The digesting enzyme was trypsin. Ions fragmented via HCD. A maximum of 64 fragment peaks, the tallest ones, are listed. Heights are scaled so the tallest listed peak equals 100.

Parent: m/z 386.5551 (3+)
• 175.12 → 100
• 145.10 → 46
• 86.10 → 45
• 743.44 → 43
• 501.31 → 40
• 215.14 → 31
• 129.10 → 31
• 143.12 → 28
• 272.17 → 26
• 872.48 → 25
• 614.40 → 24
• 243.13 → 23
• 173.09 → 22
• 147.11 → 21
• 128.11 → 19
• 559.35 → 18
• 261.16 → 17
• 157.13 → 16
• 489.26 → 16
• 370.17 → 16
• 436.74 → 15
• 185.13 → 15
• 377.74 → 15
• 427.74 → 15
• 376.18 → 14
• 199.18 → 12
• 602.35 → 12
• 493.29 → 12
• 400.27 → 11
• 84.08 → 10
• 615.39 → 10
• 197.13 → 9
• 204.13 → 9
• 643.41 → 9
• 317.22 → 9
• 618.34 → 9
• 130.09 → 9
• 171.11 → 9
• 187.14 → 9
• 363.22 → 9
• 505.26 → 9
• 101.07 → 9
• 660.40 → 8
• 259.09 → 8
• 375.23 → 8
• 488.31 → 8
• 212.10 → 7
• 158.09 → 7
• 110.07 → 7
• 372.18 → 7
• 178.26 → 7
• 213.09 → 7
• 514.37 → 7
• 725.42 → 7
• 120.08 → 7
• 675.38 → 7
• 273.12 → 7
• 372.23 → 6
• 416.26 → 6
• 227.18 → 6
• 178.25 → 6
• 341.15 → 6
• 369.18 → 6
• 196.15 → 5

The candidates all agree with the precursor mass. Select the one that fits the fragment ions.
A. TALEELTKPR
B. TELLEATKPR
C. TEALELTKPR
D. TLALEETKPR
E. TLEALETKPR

Option A: TALEELTKPR.

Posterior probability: 0.99
Annotation:
- 175.12: y1
- 145.10: a2
- 86.10: immonium L/I
- 743.44: y6
- 501.31: y4
- 215.14: internal LT
- 272.17: y2
- 872.48: y7
- 614.40: y5
- 243.13: internal LE
- 173.09: b2
- 157.13: internal AL-CO
- 436.74: y7++
- 185.13: internal AL
- 427.74: y7-H2O++
- 493.29: y8++
- 400.27: y3
- 84.08: immonium K-NH3
- 197.13: internal LT-H2O
- 187.14: internal LT-CO
- 363.22: y6-H2O++
- 259.09: internal EE
- 158.09: y1-NH3
- 372.18: internal LEE
- 372.23: y6++